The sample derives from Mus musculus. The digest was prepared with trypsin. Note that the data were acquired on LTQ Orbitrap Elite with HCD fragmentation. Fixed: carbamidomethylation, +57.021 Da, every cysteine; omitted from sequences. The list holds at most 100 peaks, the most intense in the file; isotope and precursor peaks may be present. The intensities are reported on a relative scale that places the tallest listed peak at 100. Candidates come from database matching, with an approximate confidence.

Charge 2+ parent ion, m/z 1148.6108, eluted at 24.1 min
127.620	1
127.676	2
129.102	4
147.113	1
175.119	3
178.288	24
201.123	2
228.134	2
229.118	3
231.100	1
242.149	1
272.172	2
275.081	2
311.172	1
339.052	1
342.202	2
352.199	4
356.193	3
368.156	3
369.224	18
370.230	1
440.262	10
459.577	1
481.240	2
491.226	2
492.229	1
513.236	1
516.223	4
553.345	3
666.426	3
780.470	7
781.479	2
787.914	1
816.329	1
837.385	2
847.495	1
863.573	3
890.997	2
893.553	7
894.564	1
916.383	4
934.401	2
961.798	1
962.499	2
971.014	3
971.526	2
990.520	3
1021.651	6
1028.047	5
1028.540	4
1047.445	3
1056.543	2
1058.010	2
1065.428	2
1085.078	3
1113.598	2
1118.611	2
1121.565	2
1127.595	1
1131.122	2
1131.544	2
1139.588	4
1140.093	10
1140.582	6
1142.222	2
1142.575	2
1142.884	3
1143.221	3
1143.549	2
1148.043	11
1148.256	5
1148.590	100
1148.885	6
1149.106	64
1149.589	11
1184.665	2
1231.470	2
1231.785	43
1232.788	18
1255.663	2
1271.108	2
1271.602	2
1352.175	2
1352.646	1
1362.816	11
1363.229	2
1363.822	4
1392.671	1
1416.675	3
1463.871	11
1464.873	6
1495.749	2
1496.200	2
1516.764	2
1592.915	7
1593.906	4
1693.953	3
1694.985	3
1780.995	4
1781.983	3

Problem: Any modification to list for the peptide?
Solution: No reportable modification.

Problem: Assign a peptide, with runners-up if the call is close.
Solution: AGLNCSTETMPIKINLIAPPR (0.99)

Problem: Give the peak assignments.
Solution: [(175.12, "y1"), (228.13, "internal LN"), (242.15, "b3"), (272.17, "y2"), (275.08, "internal NC"), (352.20, "y3-NH3"), (356.19, "b4"), (369.22, "y3"), (370.23, "y3 isotope"), (440.26, "y4"), (516.22, "b5"), (553.35, "y5"), (666.43, "y6"), (780.47, "y7"), (781.48, "y7 isotope"), (816.33, "b8-NH3"), (847.50, "y15++"), (891.00, "y16++"), (893.55, "y8"), (894.56, "y8 isotope"), (916.38, "b9-H2O"), (934.40, "b9"), (962.50, "y17-NH3++"), (971.01, "y17++"), (1021.65, "y9"), (1028.05, "y18++"), (1028.54, "y18++ isotope"), (1065.43, "b10"), (1139.59, "p-H2O++"), (1140.09, "p-NH3++"), (1231.79, "y11"), (1232.79, "y11 isotope"), (1362.82, "y12"), (1363.82, "y12 isotope"), (1463.87, "y13"), (1464.87, "y13 isotope"), (1516.76, "b14"), (1592.92, "y14"), (1593.91, "y14 isotope"), (1693.95, "y15"), (1781.00, "y16"), (1781.98, "y16 isotope")]

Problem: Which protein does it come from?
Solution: Eukaryotic translation initiation factor 2 subunit 1 (Eif2s1, Q6ZWX6), residues 214 to 234.

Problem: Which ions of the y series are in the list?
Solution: y1, y2, y3, y4, y5, y6, y7, y8, y9, y11, y12, y13, y14, y15, y16, y17 and y18.

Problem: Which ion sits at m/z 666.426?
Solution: The peak at m/z 666.426 belongs to y6, i.e. the last 6 residues (LIAPPR), charge 1+.

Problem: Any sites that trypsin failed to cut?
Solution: 1 skipped, after K13.